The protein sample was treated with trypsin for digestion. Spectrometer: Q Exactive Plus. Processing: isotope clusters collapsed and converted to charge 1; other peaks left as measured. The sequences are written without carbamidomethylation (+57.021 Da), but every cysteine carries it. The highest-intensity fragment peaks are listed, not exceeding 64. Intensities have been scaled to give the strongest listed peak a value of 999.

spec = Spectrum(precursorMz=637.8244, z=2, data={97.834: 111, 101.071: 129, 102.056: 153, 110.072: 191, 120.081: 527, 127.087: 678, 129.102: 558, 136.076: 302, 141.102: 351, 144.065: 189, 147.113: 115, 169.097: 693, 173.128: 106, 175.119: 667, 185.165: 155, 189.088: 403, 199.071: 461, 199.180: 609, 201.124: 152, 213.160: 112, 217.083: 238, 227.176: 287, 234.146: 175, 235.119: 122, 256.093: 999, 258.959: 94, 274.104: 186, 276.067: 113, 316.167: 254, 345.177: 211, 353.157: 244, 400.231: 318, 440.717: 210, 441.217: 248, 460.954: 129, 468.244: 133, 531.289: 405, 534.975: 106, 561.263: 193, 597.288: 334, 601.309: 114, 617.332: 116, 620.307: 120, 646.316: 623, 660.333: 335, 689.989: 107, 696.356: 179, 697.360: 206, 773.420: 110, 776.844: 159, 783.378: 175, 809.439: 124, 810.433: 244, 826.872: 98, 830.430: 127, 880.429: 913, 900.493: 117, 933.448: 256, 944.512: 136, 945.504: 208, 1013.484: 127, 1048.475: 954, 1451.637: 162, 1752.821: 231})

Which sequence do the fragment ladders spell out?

The precursor at m/z 637.8244 with charge 2+ has a neutral mass of 1273.634 Da.

y series, C-terminal residue first, counted from water plus a proton (19.018):
y1 175.119: +156.101 = R
y? 561.263: +386.144 = an unread stretch
y? 660.333: +99.070 = V
y? 773.420: +113.087 = L/I
y? 933.448: +160.028 = C(+57.02)
y? 1048.475: +115.027 = D
Delta mass, final y ion to intact peptide (MH+): 226.17 = possibly L/I + L/I

Putting the steps together: {226.17}DCLV{386.144}R. This is not a full sequence. L stands for leucine or isoleucine, which have the same mass.

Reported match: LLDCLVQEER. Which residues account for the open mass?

LL accounts for the 226.17 gap (calc. 226.168).
QEE accounts for the 386.144 gap (calc. 386.144).
Calculated mass 1273.634 Da; observed 1273.634 Da.

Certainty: 99%
Fragment assignments:
1048.475 → y8
175.119 → y1
199.180 → a2
660.333 → y5
227.176 → b2
933.448 → y7
561.263 → y4
102.056 → Imm-E
101.071 → Imm-Q
773.420 → y6